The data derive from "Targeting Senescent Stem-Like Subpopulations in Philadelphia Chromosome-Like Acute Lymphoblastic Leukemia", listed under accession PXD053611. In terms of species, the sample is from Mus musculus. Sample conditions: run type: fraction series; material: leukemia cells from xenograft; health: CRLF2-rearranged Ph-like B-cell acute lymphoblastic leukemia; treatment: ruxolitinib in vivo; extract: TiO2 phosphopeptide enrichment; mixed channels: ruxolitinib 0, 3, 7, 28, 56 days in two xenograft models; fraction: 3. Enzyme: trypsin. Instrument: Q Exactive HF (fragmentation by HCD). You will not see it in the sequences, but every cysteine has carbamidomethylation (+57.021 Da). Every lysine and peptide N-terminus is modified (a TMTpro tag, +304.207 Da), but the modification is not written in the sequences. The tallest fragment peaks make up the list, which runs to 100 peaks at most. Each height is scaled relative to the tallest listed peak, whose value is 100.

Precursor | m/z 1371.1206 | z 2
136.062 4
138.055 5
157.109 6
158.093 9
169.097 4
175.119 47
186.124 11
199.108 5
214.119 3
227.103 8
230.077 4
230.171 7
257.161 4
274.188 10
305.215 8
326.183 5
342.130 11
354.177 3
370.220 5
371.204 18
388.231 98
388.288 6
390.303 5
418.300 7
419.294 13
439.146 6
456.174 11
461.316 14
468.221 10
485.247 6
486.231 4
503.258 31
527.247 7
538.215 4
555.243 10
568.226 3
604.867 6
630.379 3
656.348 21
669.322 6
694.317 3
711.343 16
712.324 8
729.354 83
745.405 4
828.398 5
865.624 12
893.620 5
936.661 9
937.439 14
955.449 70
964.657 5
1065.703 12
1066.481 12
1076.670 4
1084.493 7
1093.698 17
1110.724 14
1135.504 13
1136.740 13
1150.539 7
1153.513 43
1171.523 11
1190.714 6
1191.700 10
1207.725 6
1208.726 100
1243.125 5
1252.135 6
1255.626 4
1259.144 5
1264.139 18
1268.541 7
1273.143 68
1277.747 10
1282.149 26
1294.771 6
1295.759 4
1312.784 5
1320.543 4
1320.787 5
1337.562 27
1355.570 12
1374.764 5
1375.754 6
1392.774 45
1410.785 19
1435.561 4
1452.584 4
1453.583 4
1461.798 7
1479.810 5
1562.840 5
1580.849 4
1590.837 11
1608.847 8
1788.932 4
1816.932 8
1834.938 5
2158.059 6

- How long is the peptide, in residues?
  The peptide has 17 residues.

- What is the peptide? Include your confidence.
  1. RKAEDS(ph)DS(ph)EPEPEDNVR, probability 99%

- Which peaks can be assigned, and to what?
  y1-H2O (157.109) | y1-NH3 (158.093) | y1 (175.119) | internal-NV-CO (186.124) | internal-EP-CO (199.108) | internal-NV (214.119) | internal-EP (227.103) | internal-DN (230.077) | y2-NH3 (257.161) | y2 (274.188) | whole tag (305.215) | internal-PED (342.130) | y3-H2O (370.220) | y3-NH3 (371.204) | y3 (388.231) | internal-PEDN (456.174) | b1 (461.316) | y4-H2O (485.247) | y4-NH3 (486.231) | y4 (503.258) | internal-PEDNV (555.243) | internal-PEPED (568.226) | y6-H2O (711.343) | y6-NH3 (712.324) | y6 (729.354) | a2 (865.624) | b2 (893.620) | a3 (936.661) | y8-H2O (937.439) | y8 (955.449) | b3 (964.657) | a4 (1065.703) | y9-H2O (1066.481) | b4-NH3 (1076.670) | y9 (1084.493) | b4 (1093.698) | y10-H3PO4 (1153.513) | b5-H2O (1190.714) | b5-NH3 (1191.700) | b5 (1208.726) | y11-H3PO4 (1268.541) | b6-H3PO4 (1277.747) | b7-H3PO4 (1392.774)

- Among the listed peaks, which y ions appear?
  y1, y2, y3, y4, y6, y8 and y9.

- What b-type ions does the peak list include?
  b1, b2, b3, b4 and b5.

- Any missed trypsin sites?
  Uncut after R1 and K2; total 2.

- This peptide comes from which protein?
  5'-3' exoribonuclease 2 (Xrn2, Q9DBR1), residues 494 to 510.